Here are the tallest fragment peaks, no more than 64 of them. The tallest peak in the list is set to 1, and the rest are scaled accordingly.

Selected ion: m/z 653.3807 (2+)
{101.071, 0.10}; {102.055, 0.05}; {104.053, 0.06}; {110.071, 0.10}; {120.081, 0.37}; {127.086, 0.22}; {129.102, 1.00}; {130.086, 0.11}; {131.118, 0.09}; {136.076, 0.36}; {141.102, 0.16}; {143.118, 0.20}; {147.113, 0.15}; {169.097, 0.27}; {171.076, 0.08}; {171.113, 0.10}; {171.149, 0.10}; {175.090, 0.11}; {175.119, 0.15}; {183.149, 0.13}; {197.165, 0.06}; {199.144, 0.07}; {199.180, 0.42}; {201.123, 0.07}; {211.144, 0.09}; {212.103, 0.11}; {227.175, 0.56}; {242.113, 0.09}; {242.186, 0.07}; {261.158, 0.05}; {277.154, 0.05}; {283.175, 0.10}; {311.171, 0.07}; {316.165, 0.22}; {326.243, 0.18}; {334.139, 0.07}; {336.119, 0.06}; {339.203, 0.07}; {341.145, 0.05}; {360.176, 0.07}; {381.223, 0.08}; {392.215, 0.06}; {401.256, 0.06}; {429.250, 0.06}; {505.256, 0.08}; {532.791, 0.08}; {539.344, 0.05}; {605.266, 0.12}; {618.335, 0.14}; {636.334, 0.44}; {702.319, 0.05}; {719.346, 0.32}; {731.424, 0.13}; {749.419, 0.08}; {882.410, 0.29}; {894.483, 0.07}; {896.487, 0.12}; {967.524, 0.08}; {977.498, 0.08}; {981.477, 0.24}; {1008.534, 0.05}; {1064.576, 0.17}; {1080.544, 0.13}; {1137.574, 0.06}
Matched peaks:
y1 147.11
y4 392.22
y6 636.33
y7 749.42
y8 896.49
y9 967.52
y10 1064.58
y10^2 532.79
b2 242.19
y1-H2O 129.10
y1-NH3 130.09
int(PAF) 316.17
int(IPAF) 429.25
imm F 120.08
Candidate: KIPAFLPFSTGK
Confidence: 99%
Modified residues: none
Calculated mass: 1304.7493 Da
Matched intensity: 32%
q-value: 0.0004
From protein: Cytochrome P450 2A12 (Cyp2a12, P56593)
Organism: Mus musculus

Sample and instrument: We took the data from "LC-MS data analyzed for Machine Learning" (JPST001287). Sample origin: Mus musculus. Protease for the digest: trypsin. The mass spectrometer was Q Exactive.